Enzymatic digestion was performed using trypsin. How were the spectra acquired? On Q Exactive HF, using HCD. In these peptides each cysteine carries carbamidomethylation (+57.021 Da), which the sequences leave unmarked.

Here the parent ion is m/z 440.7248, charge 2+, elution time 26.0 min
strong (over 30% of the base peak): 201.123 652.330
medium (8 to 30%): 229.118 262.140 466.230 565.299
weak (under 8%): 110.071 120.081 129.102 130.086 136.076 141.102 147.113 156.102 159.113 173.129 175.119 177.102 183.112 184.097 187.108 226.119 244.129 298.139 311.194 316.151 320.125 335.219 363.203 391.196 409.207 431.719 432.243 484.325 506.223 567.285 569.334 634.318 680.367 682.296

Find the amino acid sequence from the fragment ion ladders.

Precursor (2+) at m/z 440.7248: neutral mass 879.435 Da.

y series read C-terminus first; origin at water plus a proton (19.018):
y1 147.113: +128.095 = K
y2 262.140: +115.027 = D
y3 409.207: +147.067 = F
y4 466.230: +57.023 = G
y5 565.299: +99.069 = V
y6 652.330: +87.031 = S
Subtract the last y ion from the whole peptide (MH+): 228.11 = tentatively D + L/I, or E + V, or M + P, order unknown

The b series is read from the N-terminus and starts from a proton (1.007):
b2 229.118: +228.111 = tentatively D + L/I, or E + V, or M + P, order unknown
b3 316.151: +87.033 = S

So far the sequence reads (228.111 Da)SVGFDK, with masses in place of the unread parts.

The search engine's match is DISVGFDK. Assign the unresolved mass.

228.111: DI, 228.111 by calculation
Total: 879.434 Da calculated, 879.435 Da from the precursor.

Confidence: firm
Peak labels: 120.08 Imm-F; 129.10 y1-H2O; 130.09 y1-NH3; 147.11 y1; 159.11 int. SV-CO; 187.11 int. SV; 201.12 a2; 229.12 b2; 244.13 y2-H2O; 262.14 y2; 298.14 b3-H2O; 316.15 b3; 320.13 int. GFD; 391.20 y3-H2O; 409.21 y3; 431.72 precursor-H2O^2; 466.23 y4; 565.30 y5; 634.32 y6-H2O; 652.33 y6